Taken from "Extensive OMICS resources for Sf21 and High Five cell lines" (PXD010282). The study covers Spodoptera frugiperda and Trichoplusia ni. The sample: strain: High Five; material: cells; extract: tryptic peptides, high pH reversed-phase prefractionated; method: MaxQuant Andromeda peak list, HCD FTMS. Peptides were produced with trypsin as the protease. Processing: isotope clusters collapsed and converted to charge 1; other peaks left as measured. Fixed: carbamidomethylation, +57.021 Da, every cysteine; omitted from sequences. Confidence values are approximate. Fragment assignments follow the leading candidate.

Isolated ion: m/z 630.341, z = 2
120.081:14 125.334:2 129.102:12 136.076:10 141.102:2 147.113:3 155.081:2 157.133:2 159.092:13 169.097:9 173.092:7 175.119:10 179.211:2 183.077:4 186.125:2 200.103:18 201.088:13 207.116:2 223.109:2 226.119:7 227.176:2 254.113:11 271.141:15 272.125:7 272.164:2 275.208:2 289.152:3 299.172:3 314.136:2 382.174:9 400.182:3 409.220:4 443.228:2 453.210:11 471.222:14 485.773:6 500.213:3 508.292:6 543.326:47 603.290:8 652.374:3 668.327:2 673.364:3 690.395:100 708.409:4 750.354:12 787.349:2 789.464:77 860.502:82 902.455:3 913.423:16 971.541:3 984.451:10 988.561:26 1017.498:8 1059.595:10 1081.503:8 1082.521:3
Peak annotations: y1 +R = 175.12, y5 = 543.33, y6 +F = 690.40, y7 +V = 789.46, y8 +A = 860.50, y9 +Q = 988.56, y10 +A = 1059.60, b2 +EA = 201.09, b3 +A = 272.13, b4 +Q = 400.18, b5 +A = 471.22, y6-NH3 = 673.36, y9-NH3 = 971.54, b2-H2O = 183.08, b3-H2O = 254.11, b4-H2O = 382.17, b5-H2O = 453.21, a2 = 173.09, a5 = 443.23, internal AQ = 200.10, internal AAQ = 271.14, internal SLA = 272.16, internal QAV = 299.17, imm. F = 120.08
Best hit: EAAQAVFPSLAR (0.99)
Theoretical neutral mass: 1258.6670 Da
Share of listed intensity explained: 74%